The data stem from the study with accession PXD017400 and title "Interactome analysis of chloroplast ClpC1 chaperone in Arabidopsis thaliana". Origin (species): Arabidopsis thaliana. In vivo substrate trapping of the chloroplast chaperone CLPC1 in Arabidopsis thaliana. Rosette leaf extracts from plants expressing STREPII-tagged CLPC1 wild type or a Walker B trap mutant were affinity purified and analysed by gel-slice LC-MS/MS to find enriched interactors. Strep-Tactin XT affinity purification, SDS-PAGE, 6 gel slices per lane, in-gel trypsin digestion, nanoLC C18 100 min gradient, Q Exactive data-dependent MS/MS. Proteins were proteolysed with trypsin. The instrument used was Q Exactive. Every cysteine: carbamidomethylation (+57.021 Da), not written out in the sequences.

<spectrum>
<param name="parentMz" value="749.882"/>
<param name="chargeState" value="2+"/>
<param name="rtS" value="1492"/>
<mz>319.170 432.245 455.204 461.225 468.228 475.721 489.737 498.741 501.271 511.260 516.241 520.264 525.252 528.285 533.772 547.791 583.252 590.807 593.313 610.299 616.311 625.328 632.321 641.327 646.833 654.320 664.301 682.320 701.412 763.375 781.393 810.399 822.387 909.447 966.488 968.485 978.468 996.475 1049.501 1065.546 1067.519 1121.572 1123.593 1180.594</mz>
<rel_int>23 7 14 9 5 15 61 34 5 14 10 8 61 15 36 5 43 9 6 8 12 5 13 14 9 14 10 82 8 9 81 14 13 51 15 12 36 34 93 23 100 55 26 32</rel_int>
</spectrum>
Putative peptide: TSHEQVVQSALTGAA [0.99]
Modifications: none
Chemical formula: C62H103N19O24
Calculated monoisotopic mass: 1497.7423 Da
Matched intensity: 70%
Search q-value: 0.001
Neutral mass: 1497.749 Da
Order taken from the database: T1-Q5, G13-A15
Explained peaks:
432.245  y5
583.252  b5
682.320  b6
781.393  b7
909.447  b8
996.475  b9
498.741  b9++
1067.519  b10
1180.594  b11
590.807  b11++
641.327  b12++
646.833  y13-H2O++
664.301  b6-H2O
763.375  b7-H2O
978.468  b9-H2O
489.737  b9-H2O++
1049.501  b10-H2O
525.252  b10-H2O++
632.321  b12-H2O++
654.320  a6
968.485  a9